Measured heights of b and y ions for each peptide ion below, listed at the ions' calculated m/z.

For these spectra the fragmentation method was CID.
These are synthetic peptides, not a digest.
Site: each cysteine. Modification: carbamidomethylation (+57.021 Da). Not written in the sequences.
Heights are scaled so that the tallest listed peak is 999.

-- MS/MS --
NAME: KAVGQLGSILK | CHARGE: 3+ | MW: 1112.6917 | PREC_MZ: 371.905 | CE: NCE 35
| mass/charge | I | label |
| :-: | :-: | :-: |
| 914.567 | 1 | y9 |
| 854.509 | 9 | b9 |
| 741.425 | 6 | b8 |
| 654.393 | 11 | b7 |
| 630.419 | 283 | y6 |
| 597.372 | 87 | b6 |
| 517.334 | 999 | y5 |
| 493.306 | 32 | y10++ |
| 484.300 | 802 | b10++ |
| 484.288 | 802 | b5 |
| 460.313 | 168 | y4 |
| 457.787 | 13 | y9++ |
| 427.758 | 49 | b9++ |
| 408.253 | 44 | y8++ |
| 379.742 | 17 | y7++ |
| 373.281 | 26 | y3 |
| 371.216 | 10 | b8++ |
| 356.229 | 105 | b4 |
| 327.700 | 226 | b7++ |
| 315.713 | 160 | y6++ |
| 299.208 | 687 | b3 |
| 299.190 | 687 | b6++ |
| 260.197 | 72 | y2 |
| 259.171 | 161 | y5++ |
| 242.648 | 492 | b5++ |
| 230.660 | 25 | y4++ |
| 200.139 | 18 | b2 |
| 187.144 | 21 | y3++ |
| 178.618 | 3 | b4++ |
| 147.113 | 68 | y1 |

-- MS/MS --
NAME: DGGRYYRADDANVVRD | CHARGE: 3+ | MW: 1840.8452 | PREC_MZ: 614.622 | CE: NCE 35
| mass/charge | I | label |
| :-: | :-: | :-: |
| 1240.534 | 1 | b11 |
| 1169.497 | 1 | b10 |
| 1130.555 | 1 | y10 |
| 1054.470 | 12 | b9 |
| 974.454 | 66 | y9 |
| 939.443 | 10 | b8 |
| 903.417 | 55 | y8 |
| 868.406 | 15 | b7 |
| 863.916 | 2 | y15++ |
| 835.406 | 14 | y14++ |
| 806.895 | 23 | y13++ |
| 788.390 | 620 | y7 |
| 776.861 | 113 | b14++ |
| 728.844 | 349 | y12++ |
| 727.326 | 289 | b13++ |
| 712.305 | 73 | b6 |
| 677.792 | 269 | b12++ |
| 673.363 | 990 | y6 |
| 647.313 | 135 | y11++ |
| 620.771 | 95 | b11++ |
| 602.326 | 201 | y5 |
| 585.252 | 954 | b10++ |
| 565.781 | 81 | y10++ |
| 549.242 | 123 | b5 |
| 527.739 | 999 | b9++ |
| 488.283 | 108 | y4 |
| 470.225 | 698 | b8++ |
| 452.212 | 25 | y8++ |
| 434.707 | 105 | b7++ |
| 389.214 | 100 | y3 |
| 386.178 | 45 | b4 |
| 337.185 | 8 | y6++ |
| 301.666 | 15 | y5++ |
| 290.146 | 38 | y2 |
| 275.124 | 2 | b5++ |
| 230.077 | 14 | b3 |
| 195.111 | 4 | y3++ |
| 173.056 | 1 | b2 |

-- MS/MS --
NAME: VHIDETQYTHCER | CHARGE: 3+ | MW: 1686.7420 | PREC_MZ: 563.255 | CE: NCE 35
| mass/charge | I | label |
| :-: | :-: | :-: |
| 1338.538 | 1 | y10 |
| 1224.564 | 1 | b10 |
| 1223.511 | 1 | y9 |
| 1094.468 | 4 | y8 |
| 1087.505 | 8 | b9 |
| 993.421 | 6 | y7 |
| 986.458 | 12 | b8 |
| 865.362 | 50 | y6 |
| 823.394 | 33 | b7 |
| 794.844 | 30 | y12++ |
| 757.322 | 20 | b12++ |
| 726.315 | 999 | y11++ |
| 702.299 | 64 | y5 |
| 695.336 | 10 | b6 |
| 692.801 | 6 | b11++ |
| 669.773 | 230 | y10++ |
| 612.259 | 84 | y9++ |
| 601.251 | 74 | y4 |
| 594.288 | 21 | b5 |
| 547.738 | 59 | y8++ |
| 544.256 | 16 | b9++ |
| 497.214 | 4 | y7++ |
| 493.733 | 2 | b8++ |
| 465.246 | 20 | b4 |
| 464.192 | 74 | y3 |
| 433.185 | 32 | y6++ |
| 412.201 | 4 | b7++ |
| 351.653 | 17 | y5++ |
| 350.219 | 74 | b3 |
| 348.172 | 3 | b6++ |
| 304.162 | 14 | y2 |
| 301.129 | 17 | y4++ |
| 297.648 | 1 | b5++ |
| 237.135 | 204 | b2 |
| 233.126 | 1 | b4++ |
| 175.119 | 7 | y1 |

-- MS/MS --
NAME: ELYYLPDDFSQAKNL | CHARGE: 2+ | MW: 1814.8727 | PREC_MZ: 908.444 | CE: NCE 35
| mass/charge | I | label |
| :-: | :-: | :-: |
| 1686.837 | 1 | y14 |
| 1684.785 | 1 | b14 |
| 1573.753 | 9 | y13 |
| 1570.742 | 33 | b13 |
| 1442.647 | 54 | b12 |
| 1410.690 | 80 | y12 |
| 1371.610 | 27 | b11 |
| 1247.627 | 207 | y11 |
| 1243.552 | 11 | b10 |
| 1156.520 | 33 | b9 |
| 1134.543 | 999 | y10 |
| 1037.490 | 18 | y9 |
| 1009.451 | 21 | b8 |
| 922.463 | 27 | y8 |
| 894.424 | 12 | b7 |
| 842.896 | 49 | b14++ |
| 807.436 | 41 | y7 |
| 787.380 | 120 | y13++ |
| 785.875 | 16 | b13++ |
| 779.397 | 14 | b6 |
| 705.849 | 41 | y12++ |
| 682.345 | 165 | b5 |
| 660.367 | 49 | y6 |
| 624.317 | 32 | y11++ |
| 573.336 | 15 | y5 |
| 569.261 | 87 | b4 |
| 567.775 | 24 | y10++ |
| 519.249 | 30 | y9++ |
| 445.277 | 28 | y4 |
| 406.197 | 49 | b3 |
| 404.222 | 1 | y7++ |
| 374.240 | 28 | y3 |

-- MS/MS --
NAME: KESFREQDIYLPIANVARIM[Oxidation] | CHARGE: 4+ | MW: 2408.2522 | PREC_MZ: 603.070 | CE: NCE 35
| mass/charge | I | label |
| :-: | :-: | :-: |
| 1409.706 | 1 | b11 |
| 1296.622 | 1 | b10 |
| 1133.559 | 1 | b9 |
| 1122.610 | 1 | b19++ |
| 1113.645 | 1 | y10 |
| 1076.565 | 2 | y18++ |
| 1020.474 | 3 | b8 |
| 1000.561 | 4 | y9 |
| 959.514 | 7 | y16++ |
| 952.499 | 7 | b16++ |
| 905.448 | 15 | b7 |
| 903.508 | 834 | y8 |
| 902.965 | 834 | b15++ |
| 881.464 | 2 | y15++ |
| 845.944 | 376 | b14++ |
| 810.425 | 681 | b13++ |
| 790.424 | 69 | y7 |
| 753.883 | 53 | b12++ |
| 748.743 | 340 | b19+++ |
| 719.387 | 166 | y6 |
| 711.048 | 348 | b18+++ |
| 705.357 | 780 | b11++ |
| 695.400 | 7 | y12++ |
| 689.035 | 4 | y17+++ |
| 659.014 | 84 | b17+++ |
| 648.815 | 84 | b10++ |
| 640.012 | 4 | y16+++ |
| 638.858 | 8 | y11++ |
| 605.344 | 1 | y5 |
| 567.283 | 37 | b9++ |
| 564.298 | 278 | b14+++ |
| 557.326 | 20 | y10++ |
| 540.619 | 123 | b13+++ |
| 510.741 | 22 | b8++ |
| 506.276 | 999 | y4 |
| 502.924 | 285 | b12+++ |
| 500.784 | 42 | y9++ |
| 492.245 | 123 | b4 |
| 470.574 | 34 | b11+++ |
| 453.227 | 5 | b7++ |
| 452.258 | 4 | y8++ |
| 435.238 | 112 | y3 |
| 395.716 | 112 | y7++ |
| 389.198 | 5 | b6++ |
| 378.524 | 5 | b9+++ |
| 360.197 | 68 | y6++ |
| 345.177 | 3 | b3 |
| 303.176 | 19 | y5++ |
| 302.487 | 1 | b7+++ |
| 279.137 | 41 | y2 |
| 259.801 | 2 | b6+++ |
| 258.145 | 4 | b2 |
| 218.123 | 1 | y3++ |
| 173.092 | 1 | b3++ |

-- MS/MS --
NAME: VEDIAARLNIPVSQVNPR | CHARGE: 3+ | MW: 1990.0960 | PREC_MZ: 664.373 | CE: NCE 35
| mass/charge | I | label |
| :-: | :-: | :-: |
| 1378.769 | 2 | b13 |
| 1291.737 | 12 | b12 |
| 1236.706 | 1 | y11 |
| 1192.668 | 1 | b11 |
| 1123.622 | 5 | y10 |
| 1095.616 | 578 | b10 |
| 1009.579 | 27 | y9 |
| 982.532 | 171 | b9 |
| 946.521 | 37 | y17++ |
| 908.999 | 8 | b17++ |
| 896.495 | 948 | y8 |
| 882.000 | 618 | y16++ |
| 868.489 | 58 | b8 |
| 860.473 | 111 | b16++ |
| 824.486 | 90 | y15++ |
| 803.452 | 192 | b15++ |
| 799.442 | 82 | y7 |
| 767.944 | 426 | y14++ |
| 755.405 | 75 | b7 |
| 753.917 | 141 | b14++ |
| 732.426 | 198 | y13++ |
| 700.374 | 335 | y6 |
| 696.907 | 71 | y12++ |
| 689.888 | 50 | b13++ |
| 646.372 | 101 | b12++ |
| 618.857 | 39 | y11++ |
| 613.342 | 83 | y5 |
| 599.304 | 17 | b6 |
| 596.838 | 96 | b11++ |
| 562.315 | 6 | y10++ |
| 548.311 | 534 | b10++ |
| 528.266 | 32 | b5 |
| 505.293 | 89 | y9++ |
| 491.769 | 292 | b9++ |
| 485.283 | 158 | y4 |
| 457.229 | 41 | b4 |
| 448.751 | 999 | y8++ |
| 434.748 | 17 | b8++ |
| 386.215 | 122 | y3 |
| 378.206 | 6 | b7++ |
| 350.690 | 17 | y6++ |
| 344.145 | 54 | b3 |
| 307.174 | 1 | y5++ |
| 272.172 | 49 | y2 |
| 243.145 | 3 | y4++ |
| 229.118 | 46 | b2 |